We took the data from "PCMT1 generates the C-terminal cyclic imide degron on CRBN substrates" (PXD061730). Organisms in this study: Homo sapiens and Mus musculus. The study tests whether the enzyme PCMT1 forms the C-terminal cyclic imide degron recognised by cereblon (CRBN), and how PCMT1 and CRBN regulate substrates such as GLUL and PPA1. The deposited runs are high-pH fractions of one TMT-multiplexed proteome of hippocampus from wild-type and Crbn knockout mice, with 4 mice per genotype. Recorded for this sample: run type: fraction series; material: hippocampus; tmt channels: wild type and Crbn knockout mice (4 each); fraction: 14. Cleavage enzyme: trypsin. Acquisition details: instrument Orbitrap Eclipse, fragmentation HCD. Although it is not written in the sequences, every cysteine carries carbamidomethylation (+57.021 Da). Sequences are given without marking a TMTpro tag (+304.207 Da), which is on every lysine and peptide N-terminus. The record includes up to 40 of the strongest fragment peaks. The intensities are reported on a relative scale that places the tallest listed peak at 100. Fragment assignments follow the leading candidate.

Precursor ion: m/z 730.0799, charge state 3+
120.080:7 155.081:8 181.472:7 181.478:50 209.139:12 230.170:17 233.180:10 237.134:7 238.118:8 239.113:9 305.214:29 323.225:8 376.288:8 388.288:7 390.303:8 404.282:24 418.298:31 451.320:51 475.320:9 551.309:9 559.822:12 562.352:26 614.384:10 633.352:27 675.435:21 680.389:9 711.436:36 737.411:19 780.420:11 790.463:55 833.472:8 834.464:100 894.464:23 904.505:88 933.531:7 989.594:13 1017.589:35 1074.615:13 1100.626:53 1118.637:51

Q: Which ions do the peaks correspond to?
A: 451.320 is y1, 680.389 is y4, 737.411 is y5, 834.464 is y6, 933.531 is y7, 418.298 is b1, 475.320 is b2, 562.352 is b3, 675.435 is b4, 790.463 is b5, 904.505 is b6, 1017.589 is b7, 1118.637 is b8, 1100.626 is b8-H2O, 390.303 is a1, 989.594 is a7, 155.081 is int PG, 209.139 is int HV-CO, 237.134 is int HV, 239.113 is int TH, 305.214 is cleaved tag

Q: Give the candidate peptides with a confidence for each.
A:
  IGSLDNITHVPGGGN(deam)K, strong, 95%

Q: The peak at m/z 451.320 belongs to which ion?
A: At m/z 451.320 the ion is y1, which denotes the last residue (K), charge 1+.

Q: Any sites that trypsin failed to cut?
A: No site was missed.

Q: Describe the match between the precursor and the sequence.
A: Against the calculated m/z of 730.0788, the error is +1.5 ppm.